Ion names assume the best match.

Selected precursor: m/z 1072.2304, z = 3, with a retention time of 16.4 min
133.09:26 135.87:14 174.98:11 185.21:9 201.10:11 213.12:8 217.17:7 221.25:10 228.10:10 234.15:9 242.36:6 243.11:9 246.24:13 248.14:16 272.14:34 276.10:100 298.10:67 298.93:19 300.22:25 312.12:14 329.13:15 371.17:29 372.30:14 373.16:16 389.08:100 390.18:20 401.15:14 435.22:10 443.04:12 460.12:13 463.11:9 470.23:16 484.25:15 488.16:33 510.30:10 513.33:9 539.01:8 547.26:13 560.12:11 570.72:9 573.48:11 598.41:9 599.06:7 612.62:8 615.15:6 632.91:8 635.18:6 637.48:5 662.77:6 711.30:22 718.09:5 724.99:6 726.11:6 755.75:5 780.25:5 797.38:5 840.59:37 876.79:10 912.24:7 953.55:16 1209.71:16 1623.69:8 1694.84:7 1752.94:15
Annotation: 174.98: y1+ | 243.11: y4++ | 272.14: y2+ | 276.10: b2+ | 371.17: y3+ | 389.08: b3+ | 390.18: b3+ isotope | 470.23: b4-H2O+ | 484.25: y4+ | 488.16: b4+ | 598.41: y5+ | 662.77: y11++ | 711.30: y6+ | 718.09: y20+++ | 840.59: y7+ | 876.79: y16++ | 912.24: y17++ | 953.55: y8+ | 1209.71: y10+ | 1694.84: y15+
Likeliest peptide: DC(+57.02)LVLNQGYLSEAGASLVDQKLELNIVPR
Probability correct: 99%
Modified residues: carbamidomethylation on C2 | Formula: C140H232N38O46S | Calculated monoisotopic mass: 3213.6704 Da | Share of listed intensity explained: 49% | Bonds covered: 17 of 28 | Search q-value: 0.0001 | Observed mass: 3213.669 Da | Residues whose order the peaks leave open: D1-C2, L5-Y9, L10-E12, A15-V18, Q20-K21

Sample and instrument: Protease: trypsin. MS instrument: Orbitrap Fusion Lumos. Fragment tolerance: 0.5 m/z.